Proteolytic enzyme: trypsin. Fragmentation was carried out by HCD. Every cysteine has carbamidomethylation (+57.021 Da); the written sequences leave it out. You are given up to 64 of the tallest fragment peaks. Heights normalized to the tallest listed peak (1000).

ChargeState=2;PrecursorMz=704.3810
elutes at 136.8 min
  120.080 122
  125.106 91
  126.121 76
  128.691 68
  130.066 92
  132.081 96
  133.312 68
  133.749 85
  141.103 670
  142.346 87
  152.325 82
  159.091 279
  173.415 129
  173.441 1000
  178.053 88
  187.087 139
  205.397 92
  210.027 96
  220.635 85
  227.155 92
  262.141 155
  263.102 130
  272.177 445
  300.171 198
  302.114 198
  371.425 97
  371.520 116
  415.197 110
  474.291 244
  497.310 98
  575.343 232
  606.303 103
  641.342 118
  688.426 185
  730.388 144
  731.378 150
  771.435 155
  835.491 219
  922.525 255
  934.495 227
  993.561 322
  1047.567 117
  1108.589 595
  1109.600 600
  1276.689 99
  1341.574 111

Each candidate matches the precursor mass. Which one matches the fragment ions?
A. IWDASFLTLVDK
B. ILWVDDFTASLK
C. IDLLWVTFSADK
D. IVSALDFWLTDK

Result: A, IWDASFLTLVDK. Ion matches (b and y): 11 for A, 0 for B, 1 for C and 2 for D.

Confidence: almost certain, 99%
Fragment matches:
m/z 120.08: imm. F
m/z 159.09: imm. W
m/z 262.14: y2
m/z 272.18: a2
m/z 300.17: b2
m/z 415.20: b3
m/z 474.29: y4
m/z 575.34: y5
m/z 688.43: y6
m/z 835.49: y7
m/z 922.53: y8
m/z 993.56: y9
m/z 1047.57: b9
m/z 1108.59: y10
m/z 1109.60: y10 isotope